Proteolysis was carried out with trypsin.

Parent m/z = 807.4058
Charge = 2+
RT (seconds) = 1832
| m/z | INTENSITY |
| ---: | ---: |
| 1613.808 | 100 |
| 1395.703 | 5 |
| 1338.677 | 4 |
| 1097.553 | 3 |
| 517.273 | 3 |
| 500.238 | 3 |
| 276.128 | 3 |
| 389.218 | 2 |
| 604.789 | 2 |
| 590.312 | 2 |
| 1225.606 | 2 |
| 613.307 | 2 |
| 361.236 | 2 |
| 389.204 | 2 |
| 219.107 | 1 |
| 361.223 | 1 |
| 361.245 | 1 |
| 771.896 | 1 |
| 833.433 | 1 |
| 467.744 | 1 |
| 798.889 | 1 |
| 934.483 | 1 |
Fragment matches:
mz,ion
361.245,y3 +TLK
590.312,y5 +DN
833.433,y7 +DK
934.483,y8 +T
467.744,y8++
1097.553,y9 +Y
1225.606,y10 +Q
613.307,y10++
1338.677,y11 +I
1395.703,y12 +G
771.896,y13++ +F
389.218,b4
517.273,b5 +Q
604.789,y10-NH3++
361.223,a4
798.889,p-NH3++
1613.808,p
Peptide call: AFGIQYTDKDNTLK
Estimated confidence: 0.99
Other contenders: none close
PTMs: none | Formula: C72H112N18O24 | Calculated mass: 1612.8097 Da | Mass error: -7.8 ppm | Share of listed intensity explained: 93% | Residues whose order the peaks leave open: D8-K9, D10-N11, T12-K14